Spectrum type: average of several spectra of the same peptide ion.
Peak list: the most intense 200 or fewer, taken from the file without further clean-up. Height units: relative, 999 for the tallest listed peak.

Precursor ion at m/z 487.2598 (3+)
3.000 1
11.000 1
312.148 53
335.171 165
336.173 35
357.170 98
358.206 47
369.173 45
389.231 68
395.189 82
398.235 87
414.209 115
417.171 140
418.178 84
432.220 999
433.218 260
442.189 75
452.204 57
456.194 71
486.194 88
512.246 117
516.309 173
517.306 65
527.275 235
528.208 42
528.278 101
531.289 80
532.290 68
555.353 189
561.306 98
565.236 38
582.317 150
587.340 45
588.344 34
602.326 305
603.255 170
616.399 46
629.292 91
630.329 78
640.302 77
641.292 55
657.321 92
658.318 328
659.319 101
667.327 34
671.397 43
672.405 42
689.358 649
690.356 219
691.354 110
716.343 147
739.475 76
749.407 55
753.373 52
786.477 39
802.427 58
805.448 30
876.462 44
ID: LQDIGMISAVPGMK
Posterior probability: 99%
Modified residues: none
Calculated mass: 1458.7575 Da
Intensity explained: 61%
Cleavages seen: 8 of 13
Order taken from the database: L1-D3, I4-G5, G12-K14
Explained peaks: 335.171: y3, 336.173: y3 isotope, 357.170: b3, 414.209: y4-H2O, 417.171: int(DIGM), 418.178: int(DIGM) isotope, 432.220: y4, 433.218: y4 isotope, 527.275: b5, 528.278: b5 isotope, 531.289: y5, 602.326: y6, 640.302: b6-H2O, 641.292: b6-NH3, 658.318: b6, 659.319: b6 isotope, 689.358: y7, 690.356: y7 isotope, 691.354: y7 2nd isotope, 753.373: b7-H2O, 802.427: y8

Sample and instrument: The analysed material came from Zea mays. Acquired with CID fragmentation.